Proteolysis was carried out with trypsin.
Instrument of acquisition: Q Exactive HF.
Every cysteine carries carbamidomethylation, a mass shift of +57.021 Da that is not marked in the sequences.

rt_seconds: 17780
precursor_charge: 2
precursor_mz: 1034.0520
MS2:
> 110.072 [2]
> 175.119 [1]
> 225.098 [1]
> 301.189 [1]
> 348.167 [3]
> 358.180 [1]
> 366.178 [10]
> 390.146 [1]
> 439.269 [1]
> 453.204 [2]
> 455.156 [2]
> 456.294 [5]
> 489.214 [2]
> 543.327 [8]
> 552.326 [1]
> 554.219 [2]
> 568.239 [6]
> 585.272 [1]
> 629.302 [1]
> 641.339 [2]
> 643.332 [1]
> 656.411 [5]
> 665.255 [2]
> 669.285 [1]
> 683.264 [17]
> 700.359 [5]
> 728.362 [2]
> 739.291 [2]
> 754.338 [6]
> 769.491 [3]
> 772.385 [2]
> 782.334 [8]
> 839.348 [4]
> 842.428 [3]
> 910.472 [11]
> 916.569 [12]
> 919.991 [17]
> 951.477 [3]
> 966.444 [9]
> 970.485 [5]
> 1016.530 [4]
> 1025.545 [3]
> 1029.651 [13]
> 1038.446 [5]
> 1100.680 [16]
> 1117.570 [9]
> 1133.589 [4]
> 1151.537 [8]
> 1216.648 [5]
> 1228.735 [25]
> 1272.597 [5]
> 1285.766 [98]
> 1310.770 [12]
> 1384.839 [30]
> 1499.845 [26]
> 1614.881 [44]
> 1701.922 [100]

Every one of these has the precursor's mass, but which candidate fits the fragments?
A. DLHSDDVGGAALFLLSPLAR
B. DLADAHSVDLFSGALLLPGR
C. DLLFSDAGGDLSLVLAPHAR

Chosen: A (DLHSDDVGGAALFLLSPLAR). Ion matches (b and y): 23 for A, 2 for B and 2 for C.

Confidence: 99%
Ions assigned:
y1: 175.119
y4: 456.294
y5: 543.327
y6: 656.411
y7: 769.491
y8: 916.569
y9: 1029.651
y10: 1100.680
y12: 1228.735
y13: 1285.766
y14: 1384.839
y15: 1499.845
y16: 1614.881
y17: 1701.922
y18^2: 919.991
b3: 366.178
b4: 453.204
b5: 568.239
b6: 683.264
b7: 782.334
b8: 839.348
b11: 1038.446
b12: 1151.537
y4-17: 439.269
b3-18: 348.167
b6-18: 665.255
a7: 754.338
prec-17^2: 1025.545
HS internal: 225.098
HSDD internal: 455.156
imm(H): 110.072